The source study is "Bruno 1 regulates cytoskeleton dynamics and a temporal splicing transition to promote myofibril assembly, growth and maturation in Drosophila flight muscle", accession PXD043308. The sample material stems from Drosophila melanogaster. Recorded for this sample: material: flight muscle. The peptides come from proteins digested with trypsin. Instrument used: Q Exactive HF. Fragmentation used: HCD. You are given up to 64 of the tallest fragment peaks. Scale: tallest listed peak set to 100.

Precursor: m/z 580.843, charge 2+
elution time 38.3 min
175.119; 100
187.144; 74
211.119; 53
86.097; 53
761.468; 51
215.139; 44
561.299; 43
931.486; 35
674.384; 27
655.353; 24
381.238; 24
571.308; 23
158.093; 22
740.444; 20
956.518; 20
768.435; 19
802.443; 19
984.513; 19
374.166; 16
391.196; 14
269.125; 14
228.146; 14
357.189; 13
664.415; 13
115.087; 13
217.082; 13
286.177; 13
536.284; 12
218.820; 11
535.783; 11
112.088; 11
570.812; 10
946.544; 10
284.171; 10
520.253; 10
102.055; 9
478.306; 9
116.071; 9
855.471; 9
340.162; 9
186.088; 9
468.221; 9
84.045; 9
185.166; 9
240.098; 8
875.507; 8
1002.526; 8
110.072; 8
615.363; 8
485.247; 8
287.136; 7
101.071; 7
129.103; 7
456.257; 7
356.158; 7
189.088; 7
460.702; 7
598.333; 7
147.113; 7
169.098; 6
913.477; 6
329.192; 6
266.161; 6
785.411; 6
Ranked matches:
1. TLANPPVAIHK	almost certain
PTMs: none
Theoretical neutral mass: 1159.6713 Da
Bonds covered: 6 of 10
Order not fixed by the main ion series: T1-L2, P6-I9
What each peak is: 86.097 imm(L/I), 110.072 imm(H), 129.103 y1-H2O, 147.113 y1, 187.144 a2, 215.139 b2, 266.161 y2-H2O, 284.171 y2, 286.177 b3, 381.238 y7^2, 478.306 internal PPVAI, 615.363 internal PPVAIH, 664.415 y6, 761.468 y7, 875.507 y8, 946.544 y9